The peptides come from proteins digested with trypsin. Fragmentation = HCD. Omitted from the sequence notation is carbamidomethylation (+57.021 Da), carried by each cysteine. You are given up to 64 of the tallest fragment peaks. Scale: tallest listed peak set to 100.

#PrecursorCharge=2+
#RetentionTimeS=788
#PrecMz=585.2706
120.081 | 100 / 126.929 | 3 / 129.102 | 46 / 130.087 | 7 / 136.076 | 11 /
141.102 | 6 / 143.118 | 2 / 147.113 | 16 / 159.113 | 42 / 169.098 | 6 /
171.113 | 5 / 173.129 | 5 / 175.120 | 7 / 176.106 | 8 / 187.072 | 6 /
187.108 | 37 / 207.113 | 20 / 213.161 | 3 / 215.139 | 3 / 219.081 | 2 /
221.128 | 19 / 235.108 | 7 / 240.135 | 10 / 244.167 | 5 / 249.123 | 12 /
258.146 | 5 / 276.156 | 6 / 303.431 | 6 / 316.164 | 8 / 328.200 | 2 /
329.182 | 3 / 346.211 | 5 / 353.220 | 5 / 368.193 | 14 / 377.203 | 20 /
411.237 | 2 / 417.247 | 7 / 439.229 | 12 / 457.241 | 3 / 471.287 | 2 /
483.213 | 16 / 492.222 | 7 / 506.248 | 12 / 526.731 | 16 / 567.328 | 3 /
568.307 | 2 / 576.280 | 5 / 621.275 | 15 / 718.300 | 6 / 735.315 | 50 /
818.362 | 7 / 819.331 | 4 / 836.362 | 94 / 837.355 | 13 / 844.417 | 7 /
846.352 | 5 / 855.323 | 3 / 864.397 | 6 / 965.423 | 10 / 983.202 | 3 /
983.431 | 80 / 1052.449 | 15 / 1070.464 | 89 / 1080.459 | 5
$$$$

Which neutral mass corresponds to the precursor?
Using (m/z − 1.00728) × 2, the mass is 1168.527 Da.

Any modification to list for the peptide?
None to report.

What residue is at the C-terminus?
Lysine [K].

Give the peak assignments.
120.081 immonium F, 129.102 y1-H2O, 130.087 y1-NH3, 147.113 y1, 159.113 a2, 169.098 b2-H2O, 187.108 b2, 207.113 int(SF-CO), 221.128 int(FT-CO), 235.108 int(SF), 249.123 int(FT), 258.146 y2-H2O, 276.156 y2, 316.164 b3-H2O, 377.203 y3, 483.213 y8-H2O++, 492.222 y8++, 506.248 y4, 526.731 y9-H2O++, 621.275 y5, 735.315 y6, 819.331 y7-NH3, 836.362 y7, 965.423 y8-H2O, 983.431 y8, 1052.449 y9-H2O, 1070.464 y9

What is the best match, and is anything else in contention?
VSFTNDETEK
Chance of being right: 99%
Alternatives: none close

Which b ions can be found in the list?
b2.